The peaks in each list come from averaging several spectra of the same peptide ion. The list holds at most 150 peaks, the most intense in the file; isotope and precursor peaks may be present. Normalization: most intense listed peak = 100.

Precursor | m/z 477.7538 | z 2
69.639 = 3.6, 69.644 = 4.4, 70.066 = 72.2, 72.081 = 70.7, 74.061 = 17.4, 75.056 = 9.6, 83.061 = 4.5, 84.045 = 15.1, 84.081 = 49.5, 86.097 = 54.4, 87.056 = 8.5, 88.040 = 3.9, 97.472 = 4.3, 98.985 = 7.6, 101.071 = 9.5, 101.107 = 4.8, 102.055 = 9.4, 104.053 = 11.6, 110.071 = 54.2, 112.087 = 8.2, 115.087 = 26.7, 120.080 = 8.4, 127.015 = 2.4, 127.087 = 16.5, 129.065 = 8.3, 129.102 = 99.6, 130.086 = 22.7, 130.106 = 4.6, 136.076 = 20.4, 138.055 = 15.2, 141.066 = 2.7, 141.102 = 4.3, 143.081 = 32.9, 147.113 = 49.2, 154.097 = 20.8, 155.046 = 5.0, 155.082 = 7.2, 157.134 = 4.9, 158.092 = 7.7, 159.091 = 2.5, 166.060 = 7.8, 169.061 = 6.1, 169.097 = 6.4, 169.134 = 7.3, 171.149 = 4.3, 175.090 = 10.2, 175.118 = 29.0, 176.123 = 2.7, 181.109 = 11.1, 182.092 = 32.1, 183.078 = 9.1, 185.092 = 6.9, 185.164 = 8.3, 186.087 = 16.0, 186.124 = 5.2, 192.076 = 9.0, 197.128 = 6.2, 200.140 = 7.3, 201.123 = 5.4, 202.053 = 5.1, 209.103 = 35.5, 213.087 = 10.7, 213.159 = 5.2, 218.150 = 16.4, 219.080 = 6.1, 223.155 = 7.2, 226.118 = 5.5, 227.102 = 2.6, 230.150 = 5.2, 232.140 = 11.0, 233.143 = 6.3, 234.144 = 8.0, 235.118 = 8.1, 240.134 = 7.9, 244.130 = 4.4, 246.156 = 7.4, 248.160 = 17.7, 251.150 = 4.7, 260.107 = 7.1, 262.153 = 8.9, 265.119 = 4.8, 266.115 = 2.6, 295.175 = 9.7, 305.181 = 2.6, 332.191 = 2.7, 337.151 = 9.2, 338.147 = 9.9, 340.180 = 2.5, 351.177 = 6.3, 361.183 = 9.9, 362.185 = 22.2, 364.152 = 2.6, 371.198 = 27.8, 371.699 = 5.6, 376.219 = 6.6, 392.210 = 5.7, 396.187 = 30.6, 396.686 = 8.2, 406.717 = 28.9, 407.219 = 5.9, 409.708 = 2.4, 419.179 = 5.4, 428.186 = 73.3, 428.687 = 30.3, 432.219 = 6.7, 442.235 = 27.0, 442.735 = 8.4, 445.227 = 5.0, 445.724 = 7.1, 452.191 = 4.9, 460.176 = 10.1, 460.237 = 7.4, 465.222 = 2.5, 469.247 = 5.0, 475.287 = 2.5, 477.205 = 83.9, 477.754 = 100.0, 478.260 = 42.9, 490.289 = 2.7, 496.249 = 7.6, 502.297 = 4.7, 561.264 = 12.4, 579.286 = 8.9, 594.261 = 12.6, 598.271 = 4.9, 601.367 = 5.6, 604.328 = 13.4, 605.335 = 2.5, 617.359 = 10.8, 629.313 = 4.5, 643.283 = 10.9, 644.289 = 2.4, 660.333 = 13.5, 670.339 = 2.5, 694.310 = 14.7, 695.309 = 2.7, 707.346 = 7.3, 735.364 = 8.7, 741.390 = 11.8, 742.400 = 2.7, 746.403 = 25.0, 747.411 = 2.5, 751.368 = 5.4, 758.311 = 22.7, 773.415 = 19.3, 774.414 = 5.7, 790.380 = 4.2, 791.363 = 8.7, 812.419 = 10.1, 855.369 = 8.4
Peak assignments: 74.061 = imm(T); 84.045 = imm(E-H2O); 84.081 = imm(K-NH3); 86.097 = imm(L/I); 87.056 = imm(N); 101.107 = imm(K); 102.055 = imm(E); 110.071 = imm(H); 115.087 = a2+; 129.102 = y1-H2O+; 130.086 = y1-NH3+; 130.106 = y1-H2O+ 13C; 143.081 = b2+; 147.113 = y1+; 186.124 = a3+; 230.150 = y2-H2O+; 248.160 = y2+; 351.177 = b4+; 371.198 = y6++; 371.699 = y6++ 13C; 396.187 = b8-NH3++; 396.686 = b8-NH3++ 13C; 406.717 = y7++; 407.219 = y7++ 13C; 442.235 = y8++; 442.735 = y8++ 13C; 452.191 = int. AHNE; 465.222 = b5+; 477.754 = precursor++; 478.260 = precursor++ 13C; 490.289 = y4+; 594.261 = b6+; 604.328 = y5+; 605.335 = y5+ 13C; 707.346 = b7+; 741.390 = y6+; 742.400 = y6+ 13C; 790.380 = b8-H2O+; 791.363 = b8-NH3+; 812.419 = y7+
Assignment: AAAHNELTK
How sure: 99%
Mods: none
Formula: C40H67N13O14
Bonds covered: 8 of 8
Protein: Type II NADH:quinone oxidoreductase (ndh, P00393)
Protein's organism: Escherichia coli

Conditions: Sample from Escherichia coli. Which fragmentation method? HCD.